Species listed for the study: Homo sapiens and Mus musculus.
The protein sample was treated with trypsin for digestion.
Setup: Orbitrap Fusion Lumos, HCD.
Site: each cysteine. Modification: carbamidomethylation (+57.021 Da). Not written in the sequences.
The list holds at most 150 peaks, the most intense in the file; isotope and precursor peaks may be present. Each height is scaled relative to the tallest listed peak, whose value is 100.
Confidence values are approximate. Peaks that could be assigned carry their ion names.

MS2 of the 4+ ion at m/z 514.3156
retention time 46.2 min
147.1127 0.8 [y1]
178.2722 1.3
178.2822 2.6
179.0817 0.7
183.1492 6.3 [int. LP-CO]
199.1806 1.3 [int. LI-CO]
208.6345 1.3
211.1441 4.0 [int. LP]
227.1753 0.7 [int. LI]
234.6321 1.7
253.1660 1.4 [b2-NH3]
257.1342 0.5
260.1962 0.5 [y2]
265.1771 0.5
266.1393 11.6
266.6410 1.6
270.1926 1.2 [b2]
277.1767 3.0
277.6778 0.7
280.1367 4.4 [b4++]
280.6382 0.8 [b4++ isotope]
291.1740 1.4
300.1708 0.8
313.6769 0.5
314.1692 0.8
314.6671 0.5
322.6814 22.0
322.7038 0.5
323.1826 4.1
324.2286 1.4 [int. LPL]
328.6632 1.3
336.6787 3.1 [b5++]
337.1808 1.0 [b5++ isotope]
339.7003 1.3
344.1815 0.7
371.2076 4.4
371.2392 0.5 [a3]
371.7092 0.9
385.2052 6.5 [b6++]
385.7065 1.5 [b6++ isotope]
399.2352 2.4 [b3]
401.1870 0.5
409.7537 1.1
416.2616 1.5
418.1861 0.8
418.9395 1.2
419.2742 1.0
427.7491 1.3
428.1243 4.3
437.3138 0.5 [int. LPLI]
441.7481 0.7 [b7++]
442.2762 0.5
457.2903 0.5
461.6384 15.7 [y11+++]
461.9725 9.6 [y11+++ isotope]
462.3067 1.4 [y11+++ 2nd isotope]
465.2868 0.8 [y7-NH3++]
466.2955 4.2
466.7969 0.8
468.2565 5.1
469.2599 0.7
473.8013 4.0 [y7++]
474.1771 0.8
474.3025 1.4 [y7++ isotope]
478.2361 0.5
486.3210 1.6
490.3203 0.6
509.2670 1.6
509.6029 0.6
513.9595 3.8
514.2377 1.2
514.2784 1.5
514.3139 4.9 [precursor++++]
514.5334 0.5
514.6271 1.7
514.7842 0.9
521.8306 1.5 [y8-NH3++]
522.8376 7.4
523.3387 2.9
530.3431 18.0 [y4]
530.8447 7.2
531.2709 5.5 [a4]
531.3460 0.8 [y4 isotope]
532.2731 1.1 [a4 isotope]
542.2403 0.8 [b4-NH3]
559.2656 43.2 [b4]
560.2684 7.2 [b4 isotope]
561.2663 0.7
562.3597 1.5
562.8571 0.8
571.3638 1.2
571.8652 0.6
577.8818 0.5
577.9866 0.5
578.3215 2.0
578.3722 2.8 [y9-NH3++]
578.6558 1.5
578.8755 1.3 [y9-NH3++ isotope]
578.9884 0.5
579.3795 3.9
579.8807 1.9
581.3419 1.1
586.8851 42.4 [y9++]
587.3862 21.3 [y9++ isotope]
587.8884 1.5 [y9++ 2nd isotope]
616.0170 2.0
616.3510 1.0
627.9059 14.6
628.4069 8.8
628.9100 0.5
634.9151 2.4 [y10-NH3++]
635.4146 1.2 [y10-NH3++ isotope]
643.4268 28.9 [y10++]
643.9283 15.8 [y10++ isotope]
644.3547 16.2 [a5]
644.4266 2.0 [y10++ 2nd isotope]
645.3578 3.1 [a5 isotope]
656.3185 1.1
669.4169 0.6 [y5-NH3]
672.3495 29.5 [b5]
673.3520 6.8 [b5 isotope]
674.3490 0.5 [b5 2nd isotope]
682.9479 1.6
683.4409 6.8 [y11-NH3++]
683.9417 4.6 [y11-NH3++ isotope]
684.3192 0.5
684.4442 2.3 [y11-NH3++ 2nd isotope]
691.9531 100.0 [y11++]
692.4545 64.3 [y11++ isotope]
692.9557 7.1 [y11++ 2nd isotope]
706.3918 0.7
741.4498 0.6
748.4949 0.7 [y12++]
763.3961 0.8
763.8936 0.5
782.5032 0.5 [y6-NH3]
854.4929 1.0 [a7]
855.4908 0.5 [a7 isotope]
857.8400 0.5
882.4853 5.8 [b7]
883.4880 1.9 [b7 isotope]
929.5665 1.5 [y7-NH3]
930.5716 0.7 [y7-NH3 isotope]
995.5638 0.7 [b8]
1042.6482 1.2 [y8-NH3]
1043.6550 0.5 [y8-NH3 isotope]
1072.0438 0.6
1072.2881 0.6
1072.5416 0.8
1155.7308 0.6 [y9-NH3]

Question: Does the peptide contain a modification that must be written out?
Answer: No modifications to list.

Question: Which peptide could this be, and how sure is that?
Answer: LRECLPLIIFLRNRLK
Reliability: 99%

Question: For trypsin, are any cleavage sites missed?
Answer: No cut occurred after R2, R12 and R14, so the count is 3.

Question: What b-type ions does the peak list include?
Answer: b2, b3, b4, b5, b6, b7 and b8.

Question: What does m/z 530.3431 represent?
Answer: The ion y4 gives the peak at m/z 530.3431; it corresponds to the last 4 residues (NRLK), charge 1+.